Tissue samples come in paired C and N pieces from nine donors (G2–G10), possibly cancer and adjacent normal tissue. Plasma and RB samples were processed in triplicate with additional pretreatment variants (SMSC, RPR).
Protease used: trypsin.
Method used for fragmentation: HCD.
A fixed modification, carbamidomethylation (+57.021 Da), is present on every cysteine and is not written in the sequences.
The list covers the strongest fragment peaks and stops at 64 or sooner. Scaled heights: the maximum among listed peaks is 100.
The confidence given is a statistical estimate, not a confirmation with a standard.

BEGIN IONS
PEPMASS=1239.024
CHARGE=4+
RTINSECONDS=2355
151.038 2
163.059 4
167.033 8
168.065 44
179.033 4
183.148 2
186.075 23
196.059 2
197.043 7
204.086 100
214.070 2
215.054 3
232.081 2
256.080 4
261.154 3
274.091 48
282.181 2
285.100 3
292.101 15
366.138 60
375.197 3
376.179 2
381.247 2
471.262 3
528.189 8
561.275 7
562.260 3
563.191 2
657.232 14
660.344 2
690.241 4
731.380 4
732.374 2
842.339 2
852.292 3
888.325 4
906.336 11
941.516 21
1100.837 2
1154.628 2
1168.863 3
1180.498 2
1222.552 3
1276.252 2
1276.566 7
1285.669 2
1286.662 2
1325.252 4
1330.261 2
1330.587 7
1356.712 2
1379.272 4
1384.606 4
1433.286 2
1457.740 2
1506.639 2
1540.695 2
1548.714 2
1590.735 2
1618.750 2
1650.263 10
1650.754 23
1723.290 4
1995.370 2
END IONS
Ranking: {"M(ox)HYDQSQPPYYN(HexNAc3Hex5Fuc1NeuAc1)VTAMNVPIAVWNGGK": "90%"}
Elemental formula: C210H318N40O93S2; Calculated monoisotopic mass: 4952.0825 Da; Explained intensity: 82%; Backbone bonds with an ion: 13 of 26; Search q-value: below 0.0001
Fragment matches: 204.086 HexNAc | 366.138 HexHexNAc | 274.091 NeuAc-H2O | 168.065 HexNAc-2H2O | 186.075 HexNAc-H2O | 1650.754 Y1 2+ isotope | 941.516 y(9) | 292.101 NeuAc | 657.232 HexHexNAcNeuAc | 906.336 b(7) | 1650.263 Y1 2+ | 528.189 Hex2HexNAc | 561.275 y(5) | 1330.587 Y5 3+ isotope | 888.325 b(7)-H2O | 1723.290 Y1+Fuc 2+ | 731.380 y(7) | 375.197 y(4) | 471.262 y(9) 2+ | 261.154 y(3) | 285.100 b(2) | 842.339 b(7)-CH4SO | 660.344 y(6) | 1457.740 y(14) | 282.181 int(PIA) | 1330.261 Y5 3+ | 1548.714 Y0 2+ | 1286.662 y(12) isotope | 1154.628 y(11) | 1285.669 y(12) | 381.247 int(VPIA) | 563.191 b(4) | 1356.712 y(13)